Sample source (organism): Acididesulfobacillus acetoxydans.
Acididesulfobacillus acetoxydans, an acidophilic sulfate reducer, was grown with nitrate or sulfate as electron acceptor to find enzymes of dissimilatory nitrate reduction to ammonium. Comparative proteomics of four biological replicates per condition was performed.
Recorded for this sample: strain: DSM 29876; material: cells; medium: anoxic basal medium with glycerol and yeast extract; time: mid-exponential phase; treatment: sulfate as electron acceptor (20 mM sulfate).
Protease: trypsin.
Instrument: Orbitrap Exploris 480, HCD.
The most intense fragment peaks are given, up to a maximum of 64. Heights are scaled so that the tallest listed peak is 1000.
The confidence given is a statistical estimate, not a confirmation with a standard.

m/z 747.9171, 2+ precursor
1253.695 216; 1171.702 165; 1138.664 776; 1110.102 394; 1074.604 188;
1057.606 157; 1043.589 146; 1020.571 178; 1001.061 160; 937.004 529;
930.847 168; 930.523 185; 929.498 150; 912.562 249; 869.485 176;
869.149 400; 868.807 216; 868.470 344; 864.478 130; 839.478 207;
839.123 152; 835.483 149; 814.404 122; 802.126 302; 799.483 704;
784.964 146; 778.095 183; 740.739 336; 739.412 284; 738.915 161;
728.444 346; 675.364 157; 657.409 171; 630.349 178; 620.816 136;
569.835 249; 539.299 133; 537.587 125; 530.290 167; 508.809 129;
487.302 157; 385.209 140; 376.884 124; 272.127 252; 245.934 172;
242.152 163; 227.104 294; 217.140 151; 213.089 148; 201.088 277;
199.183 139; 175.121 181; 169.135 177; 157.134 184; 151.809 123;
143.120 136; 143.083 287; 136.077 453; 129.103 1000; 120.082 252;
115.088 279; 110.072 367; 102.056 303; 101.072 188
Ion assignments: y1 (175.121), y5 (487.302), y7 (657.409), y8 (728.444), y9 (799.483), y10 (912.562), y12 (1138.664), y12^2 (569.835), y13 (1253.695), b2 (143.083), b3 (242.152), a2 (115.088), precursor-H2O^2 (738.915), precursor-NH3^2 (739.412), internal EIAA (385.209), immonium E (102.056)
Candidate: AAVDPEIAAAVAAAVR
Confidence: 90%
Monoisotopic mass: 1493.8202 Da; Error: -0.4 ppm; Matched intensity: 30%; Bond coverage: 9 of 15; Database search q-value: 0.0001; Precursor neutral mass: 1493.820 Da; Order taken from the database: P5-E6, A10-V11, A12-V15